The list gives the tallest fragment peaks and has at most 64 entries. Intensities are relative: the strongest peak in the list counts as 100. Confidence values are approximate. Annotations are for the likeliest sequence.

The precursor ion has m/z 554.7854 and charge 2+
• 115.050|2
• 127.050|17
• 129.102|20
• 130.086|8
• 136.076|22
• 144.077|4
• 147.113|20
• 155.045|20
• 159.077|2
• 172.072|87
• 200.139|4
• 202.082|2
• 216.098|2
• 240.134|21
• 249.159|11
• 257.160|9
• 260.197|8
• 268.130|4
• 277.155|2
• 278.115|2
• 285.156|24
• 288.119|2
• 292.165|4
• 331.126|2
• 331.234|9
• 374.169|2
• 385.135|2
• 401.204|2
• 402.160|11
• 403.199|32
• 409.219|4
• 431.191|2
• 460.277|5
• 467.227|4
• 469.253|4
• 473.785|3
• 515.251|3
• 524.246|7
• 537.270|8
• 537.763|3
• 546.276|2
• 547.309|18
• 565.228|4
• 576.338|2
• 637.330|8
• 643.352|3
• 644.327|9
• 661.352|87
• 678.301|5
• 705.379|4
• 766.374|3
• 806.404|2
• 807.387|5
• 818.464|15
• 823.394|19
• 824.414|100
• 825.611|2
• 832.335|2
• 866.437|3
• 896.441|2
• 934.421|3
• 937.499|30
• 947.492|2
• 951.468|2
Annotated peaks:
147.113  y1 +K
260.197  y2 +I
331.234  y3 +A
460.277  y4 +E
547.309  y5 +S
661.352  y6 +N
824.414  y7 +Y
937.499  y8 +L
469.253  y8++
172.072  b2 +GN
285.156  b3 +L
129.102  y1-H2O
130.086  y1-NH3
644.327  y6-NH3
806.404  y7-H2O
807.387  y7-NH3
155.045  b2-NH3
268.130  b3-NH3
431.191  b4-NH3
144.077  a2
257.160  a3
546.276  prec-NH3++
202.082  internal NS
249.159  internal LY-CO
277.155  internal LY
278.115  internal YN
288.119  internal SEA
331.126  internal NSE
401.204  internal SEAI
402.160  internal NSEA
136.076  imm. Y
Peptide: GNLYNSEAIK, probability 0.99
Elemental formula: C48H77N13O17 | Monoisotopic mass: 1107.5560 Da | Precursor error: +0.2 ppm | Share of listed intensity explained: 73% | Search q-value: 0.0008 | Precursor neutral mass: 1107.556 Da

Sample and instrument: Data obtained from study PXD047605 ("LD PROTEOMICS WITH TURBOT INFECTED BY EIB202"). Taxon: Scophthalmus maximus. Sample details: material: liver lipid droplets; time: 48 hours post-injection; treatment: PBS injection (control). The proteins were cleaved with trypsin. Acquired on Q Exactive HF with HCD.